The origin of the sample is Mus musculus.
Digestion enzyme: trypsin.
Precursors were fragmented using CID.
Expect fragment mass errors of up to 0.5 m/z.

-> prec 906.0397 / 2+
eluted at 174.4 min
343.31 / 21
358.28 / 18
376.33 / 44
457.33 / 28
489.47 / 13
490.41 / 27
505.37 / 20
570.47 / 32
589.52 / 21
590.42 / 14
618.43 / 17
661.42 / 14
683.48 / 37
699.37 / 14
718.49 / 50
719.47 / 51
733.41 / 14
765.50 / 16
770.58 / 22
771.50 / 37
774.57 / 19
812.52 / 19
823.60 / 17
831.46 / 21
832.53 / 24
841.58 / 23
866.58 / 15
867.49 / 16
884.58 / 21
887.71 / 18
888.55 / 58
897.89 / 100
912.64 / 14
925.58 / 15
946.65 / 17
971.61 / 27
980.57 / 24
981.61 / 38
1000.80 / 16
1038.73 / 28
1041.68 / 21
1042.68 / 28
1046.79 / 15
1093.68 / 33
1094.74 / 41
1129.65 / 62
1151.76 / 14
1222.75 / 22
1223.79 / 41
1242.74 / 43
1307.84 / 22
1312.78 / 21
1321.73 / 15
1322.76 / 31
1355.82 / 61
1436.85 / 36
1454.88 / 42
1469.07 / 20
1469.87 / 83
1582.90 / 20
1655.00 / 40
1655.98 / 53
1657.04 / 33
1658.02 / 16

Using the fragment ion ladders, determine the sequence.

Given a precursor m/z of 906.0397 and a charge of 2+, the neutral mass equals 1810.065 Da.

y ladder as read from the C-terminus, with water plus a proton (19.018) as the base:
y1 376.33: +357.31 = K(+229.16)
y2 505.37: +129.04 = E
y3 618.43: +113.06 = L/I
y4 765.50: +147.07 = F
y5 866.58: +101.08 = T
y6 980.57: +113.99 = N
y7 1093.68: +113.11 = L/I
y8 1222.75: +129.07 = E
y9 1321.73: +98.98 = V
y10 1469.07: +147.34 = F
From the end of the y ladder to the whole peptide (MH+): 342.00 = L/I with the terminal +229.16

b-ion series, N-terminus onward, starting at 1.007 (a proton):
b1 343.31: +342.30 = L/I with the terminal +229.16
b2 490.41: +147.10 = F
b3 589.52: +99.11 = V
b4 718.49: +128.97 = E
b5 831.46: +112.97 = L/I
b7 1046.79: +215.33 = perhaps N + T, or Q + S (order unknown)

Spectrum assigned to (+229.16)-IFVELNTFLEK(+229.16) (calc. 1810.065 Da). Telling L from I takes more than these masses.

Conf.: 99%
Explained peaks:
376.33 → y1
505.37 → y2
618.43 → y3
765.50 → y4
866.58 → y5
980.57 → y6
1093.68 → y7
1222.75 → y8
1321.73 → y9
661.42 → y9^2
1469.07 → y10
343.31 → b1
490.41 → b2
589.52 → b3
718.49 → b4
831.46 → b5
1046.79 → b7
358.28 → y1-H2O
897.89 → prec-NH3^2